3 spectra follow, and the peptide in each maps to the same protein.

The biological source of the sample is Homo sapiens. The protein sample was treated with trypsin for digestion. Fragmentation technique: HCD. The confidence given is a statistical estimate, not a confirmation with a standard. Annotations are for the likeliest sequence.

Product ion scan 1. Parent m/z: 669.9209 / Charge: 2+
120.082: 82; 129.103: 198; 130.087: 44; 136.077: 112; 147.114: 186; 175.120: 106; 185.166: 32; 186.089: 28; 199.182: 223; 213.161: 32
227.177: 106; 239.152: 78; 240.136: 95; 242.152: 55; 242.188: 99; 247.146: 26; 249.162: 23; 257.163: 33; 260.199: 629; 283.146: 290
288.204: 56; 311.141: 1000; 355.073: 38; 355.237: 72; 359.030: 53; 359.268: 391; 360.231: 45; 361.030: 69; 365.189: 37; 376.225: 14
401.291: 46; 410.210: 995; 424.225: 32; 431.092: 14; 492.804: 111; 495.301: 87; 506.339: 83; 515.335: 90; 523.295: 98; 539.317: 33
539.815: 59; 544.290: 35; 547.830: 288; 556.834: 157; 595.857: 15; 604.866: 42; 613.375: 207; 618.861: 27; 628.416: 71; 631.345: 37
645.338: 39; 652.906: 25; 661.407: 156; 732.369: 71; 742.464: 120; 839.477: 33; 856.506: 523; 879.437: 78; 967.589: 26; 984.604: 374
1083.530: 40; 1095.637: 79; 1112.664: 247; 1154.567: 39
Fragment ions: {"y1": 175.12, "y2": 288.20, "y3": 401.29, "y4": 515.34, "y5": 628.42, "y6": 742.46, "y7": 856.51, "y8": 984.60, "y8^2": 492.80, "y9": 1112.66, "y9^2": 556.83, "y10^2": 613.38, "b2": 227.18, "b3": 355.24, "y7-NH3": 839.48, "y9-NH3": 1095.64, "y10-NH3^2": 604.87, "a2": 199.18, "precursor-NH3^2": 661.41}
Candidates, best first:
#1 ILQKNNLNLLR (0.99)

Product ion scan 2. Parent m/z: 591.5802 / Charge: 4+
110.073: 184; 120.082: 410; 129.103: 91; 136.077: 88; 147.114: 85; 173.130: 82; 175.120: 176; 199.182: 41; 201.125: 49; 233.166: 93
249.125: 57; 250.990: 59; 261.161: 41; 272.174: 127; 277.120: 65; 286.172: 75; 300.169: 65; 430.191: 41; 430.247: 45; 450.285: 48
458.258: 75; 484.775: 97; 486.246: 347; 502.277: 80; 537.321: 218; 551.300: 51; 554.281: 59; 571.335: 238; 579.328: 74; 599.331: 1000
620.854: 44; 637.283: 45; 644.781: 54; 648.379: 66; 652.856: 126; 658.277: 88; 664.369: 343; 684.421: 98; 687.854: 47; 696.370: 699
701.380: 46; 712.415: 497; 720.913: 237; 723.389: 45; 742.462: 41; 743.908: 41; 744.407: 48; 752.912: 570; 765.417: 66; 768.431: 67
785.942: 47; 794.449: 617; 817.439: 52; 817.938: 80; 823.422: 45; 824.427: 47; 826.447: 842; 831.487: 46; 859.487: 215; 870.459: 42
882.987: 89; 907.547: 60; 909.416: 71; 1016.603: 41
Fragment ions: {"y1": 175.12, "y4": 637.28, "y10^2": 652.86, "y11^2": 696.37, "y12^2": 752.91, "y12^3": 502.28, "y13^2": 826.45, "y13^3": 551.30, "y14^2": 882.99, "b4": 486.25, "b5": 599.33, "b5^2": 300.17, "b6": 712.42, "b7": 859.49, "b7^2": 430.25, "y5-CH4SO": 701.38, "y10-CH4SO^2": 620.85, "y11-CH4SO^2": 664.37, "y11-NH3^2": 687.85, "y12-CH4SO^2": 720.91, "y12-H2O^2": 743.91, "y13-CH4SO^2": 794.45, "y13-H2O^2": 817.44, "y13-NH3^2": 817.94, "a5": 571.34, "a6": 684.42, "a7": 831.49, "int(LS-CO)": 173.13, "int(LS)": 201.13, "int(IF-CO)": 233.17, "int(IF)": 261.16, "immonium F": 120.08, "y12-H2O^2+i": 744.41}
Candidates, best first:
#1 NRTNLIFLSGNRVLKWM(+15.99)ER (0.99)

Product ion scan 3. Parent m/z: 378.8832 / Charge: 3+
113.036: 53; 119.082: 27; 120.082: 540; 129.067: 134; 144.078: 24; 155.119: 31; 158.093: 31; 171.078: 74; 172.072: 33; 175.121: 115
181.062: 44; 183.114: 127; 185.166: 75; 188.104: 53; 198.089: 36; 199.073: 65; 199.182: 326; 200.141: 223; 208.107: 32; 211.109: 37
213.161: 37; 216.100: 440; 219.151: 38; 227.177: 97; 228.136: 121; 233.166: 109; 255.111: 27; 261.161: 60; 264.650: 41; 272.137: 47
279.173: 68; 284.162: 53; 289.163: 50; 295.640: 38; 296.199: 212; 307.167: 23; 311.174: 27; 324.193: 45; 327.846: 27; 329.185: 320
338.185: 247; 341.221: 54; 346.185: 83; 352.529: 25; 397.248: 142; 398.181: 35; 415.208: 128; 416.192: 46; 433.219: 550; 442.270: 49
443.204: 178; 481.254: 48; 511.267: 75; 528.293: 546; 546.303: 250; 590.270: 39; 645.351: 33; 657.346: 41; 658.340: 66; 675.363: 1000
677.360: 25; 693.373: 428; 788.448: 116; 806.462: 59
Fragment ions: {"y1": 175.12, "y2": 289.16, "y3": 346.19, "y4": 433.22, "y5": 546.30, "y6": 693.37, "y7": 806.46, "b2": 216.10, "b3": 329.19, "b4": 442.27, "y1-NH3": 158.09, "y2-NH3": 272.14, "y4-H2O": 415.21, "y4-NH3": 416.19, "y4-H2O^2": 208.11, "y5-H2O": 528.29, "y5-H2O^2": 264.65, "y6-H2O": 675.36, "y6-H2O^2": 338.19, "y7-H2O": 788.45, "b2-H2O": 198.09, "b2-NH3": 199.07, "b3-H2O": 311.17, "a2": 188.10, "int(GN-CO)": 144.08, "int(GN)": 172.07, "int(LI-CO)": 199.18, "int(NL-CO)": 200.14, "int(LI)": 227.18, "int(NL)": 228.14, "int(IF-CO)": 233.17, "int(IF)": 261.16, "int(NLI)": 341.22, "immonium F": 120.08}
Candidates, best first:
#1 TNLIFLSGNR (0.99)

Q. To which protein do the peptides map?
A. Alanyl-tRNA editing protein Aarsd1 (AARSD1, Q9BTE6).

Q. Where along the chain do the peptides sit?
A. NRTNLIFLSGNRVLKWMER (234-252), TNLIFLSGNR (236-245), ILQKNNLNLLR (284-294).

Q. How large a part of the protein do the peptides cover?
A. Together they cover 30 out of 412 residues (7%).